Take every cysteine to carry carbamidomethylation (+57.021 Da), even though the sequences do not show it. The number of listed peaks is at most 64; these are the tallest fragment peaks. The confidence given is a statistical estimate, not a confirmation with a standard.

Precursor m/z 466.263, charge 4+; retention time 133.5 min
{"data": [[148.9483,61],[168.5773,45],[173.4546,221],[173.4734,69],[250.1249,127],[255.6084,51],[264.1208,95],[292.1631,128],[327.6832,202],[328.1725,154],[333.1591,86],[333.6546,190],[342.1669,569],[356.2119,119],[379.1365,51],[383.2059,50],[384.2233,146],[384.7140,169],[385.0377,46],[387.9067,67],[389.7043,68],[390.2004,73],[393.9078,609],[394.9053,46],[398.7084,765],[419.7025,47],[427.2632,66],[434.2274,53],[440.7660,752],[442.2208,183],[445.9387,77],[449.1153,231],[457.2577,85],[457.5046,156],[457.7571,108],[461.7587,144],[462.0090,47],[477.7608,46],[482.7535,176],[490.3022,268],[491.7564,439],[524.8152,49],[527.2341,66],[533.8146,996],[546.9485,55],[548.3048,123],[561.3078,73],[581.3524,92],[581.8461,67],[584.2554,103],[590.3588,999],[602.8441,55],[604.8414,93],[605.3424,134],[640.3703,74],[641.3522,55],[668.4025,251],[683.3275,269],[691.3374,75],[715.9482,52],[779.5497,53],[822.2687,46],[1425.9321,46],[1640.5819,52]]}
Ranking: {"GHQGFGVLSVILAN(deam)HAIK": "50%"}
Neutral mass: 1861.023 Da
Matched peaks:
590.3588	y11^2
533.8146	y10^2
398.7084	b8^2
440.7660	y8^2
393.9078	y11^3
342.1669	b7^2
491.7564	b10^2
683.3275	b7
490.3022	y9^2
668.4025	y13^2
327.6832	y6^2
333.6546	b7-NH3^2
442.2208	b9^2
482.7535	b10-H2O^2
384.2233	y7^2
461.7587	p-H2O^4
605.3424	b12^2 isotope
292.1631	y5^2
548.3048	b11^2
356.2119	y10^3
584.2554	b6
264.1208	b5^2
604.8414	b12^2
581.3524	y11-H2O^2
333.1591	b7-H2O^2
445.9387	y13^3
640.3703	b13^2
390.2004	b8-NH3^2
389.7043	b8-H2O^2
581.8461	y11-NH3^2
527.2341	b5
255.6084	b5-NH3^2
524.8152	y10-H2O^2
462.0090	p-NH3^4

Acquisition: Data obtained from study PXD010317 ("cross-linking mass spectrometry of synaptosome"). Sample origin: Mus musculus. Synaptosomes/microsomes isolated by sucrose-gradient centrifugation, cross-linked with 1 mM DSSO, reduced, alkylated, Lys-C/trypsin digested, SCX fractionated; C18 reversed-phase LC on Orbitrap with CID-MS2-MS3-ETD-MS2 acquisition. Sample details: run type: fraction series; strain: C57BL/6; material: hippocampus; extract: synaptosome fraction; treatment: DSSO cross-linking; fraction: SCX fraction 19. Proteolytic enzyme: trypsin. Spectra were recorded on LTQ Orbitrap Elite using CID fragmentation.